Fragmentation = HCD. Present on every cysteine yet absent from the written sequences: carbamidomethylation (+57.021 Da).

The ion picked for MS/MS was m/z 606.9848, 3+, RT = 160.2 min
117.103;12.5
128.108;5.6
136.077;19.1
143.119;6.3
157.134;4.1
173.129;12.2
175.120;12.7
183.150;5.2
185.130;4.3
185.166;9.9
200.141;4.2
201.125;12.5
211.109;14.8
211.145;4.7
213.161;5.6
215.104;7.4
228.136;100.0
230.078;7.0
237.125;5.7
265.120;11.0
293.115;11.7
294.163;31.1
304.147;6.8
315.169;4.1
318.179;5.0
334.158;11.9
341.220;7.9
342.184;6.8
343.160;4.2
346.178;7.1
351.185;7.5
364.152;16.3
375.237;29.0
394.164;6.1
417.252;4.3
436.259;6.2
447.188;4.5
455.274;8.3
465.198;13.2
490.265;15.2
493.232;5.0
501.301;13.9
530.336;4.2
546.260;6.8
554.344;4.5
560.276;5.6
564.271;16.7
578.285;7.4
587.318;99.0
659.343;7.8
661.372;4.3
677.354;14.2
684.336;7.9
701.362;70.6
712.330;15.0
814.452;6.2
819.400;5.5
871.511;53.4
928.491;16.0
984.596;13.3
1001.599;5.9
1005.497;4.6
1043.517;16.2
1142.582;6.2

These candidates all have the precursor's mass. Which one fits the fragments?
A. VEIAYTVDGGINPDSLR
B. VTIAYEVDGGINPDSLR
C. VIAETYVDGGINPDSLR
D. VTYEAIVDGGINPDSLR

VTYEAIVDGGINPDSLR, candidate D.

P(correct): 0.99
Ion assignments:
- imm(Y), 136.077
- internal AI-CO, 157.134
- a2, 173.129
- y1, 175.120
- internal AI, 185.130
- internal IV-CO, 185.166
- internal IN-CO, 200.141
- b2, 201.125
- internal IV, 213.161
- internal VD, 215.104
- internal IN, 228.136
- internal DGG, 230.078
- y4-NH3^2+, 237.125
- internal TY, 265.120
- internal YE, 293.115
- y5^2+, 294.163
- internal DGGI, 343.160
- b3-H2O, 346.178
- y6^2+, 351.185
- internal YEA, 364.152
- y3, 375.237
- internal TYE, 394.164
- internal TYEA, 465.198
- y4, 490.265
- b4, 493.232
- b5-H2O, 546.260
- b5, 564.271
- y5, 587.318
- b6-H2O, 659.343
- b6, 677.354
- y6-NH3, 684.336
- y6, 701.362
- y7, 814.452
- y9, 928.491
- b10, 1005.497
- y10, 1043.517
- y11, 1142.582